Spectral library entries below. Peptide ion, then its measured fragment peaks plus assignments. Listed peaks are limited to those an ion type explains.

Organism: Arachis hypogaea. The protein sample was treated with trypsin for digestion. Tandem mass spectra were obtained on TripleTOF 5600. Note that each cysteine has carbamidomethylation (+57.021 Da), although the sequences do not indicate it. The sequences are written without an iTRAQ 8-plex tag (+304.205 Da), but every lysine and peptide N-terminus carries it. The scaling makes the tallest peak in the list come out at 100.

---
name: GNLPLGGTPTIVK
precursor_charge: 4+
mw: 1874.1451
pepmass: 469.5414
x: [362.230, 448.275, 451.313, 476.279, 550.381, 561.363, 589.364, 1014.608]
i: [20, 16, 100, 40, 23, 16, 45, 8]
assignment: ["b1+", "a2+", "y1+", "b2+", "y2+", "a3+", "b3+", "b8+"]
Match probability: 99%

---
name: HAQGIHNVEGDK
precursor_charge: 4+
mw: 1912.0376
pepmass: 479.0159
x: [354.857, 414.270, 442.277, 451.316, 623.354, 698.384, 734.387, 752.411, 783.481, 811.482, 948.513, 1062.576]
i: [33, 19, 51, 100, 41, 47, 21, 45, 27, 33, 23, 20]
assignment: ["b7+++", "a1+", "b1+", "y1+", "b3-H2O+", "b4+", "y4-H2O+", "y4+", "a5+", "b5+", "y6-NH3+", "b7+"]
Match probability: 99%

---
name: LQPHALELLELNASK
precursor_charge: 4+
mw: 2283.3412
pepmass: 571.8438
x: [305.209, 418.287, 451.310, 538.341, 546.354, 609.384, 723.436, 752.465, 780.461, 851.510, 964.600, 1093.627, 1206.707, 1319.788, 1448.834]
i: [25, 42, 98, 52, 22, 20, 28, 35, 46, 54, 38, 100, 79, 19, 40]
assignment: ["cleaved tag", "b1+", "y1+", "y2+", "b2+", "y3+", "y4+", "a4+", "b4+", "b5+", "b6+", "b7+", "b8+", "b9+", "b10+"]
Match probability: 99%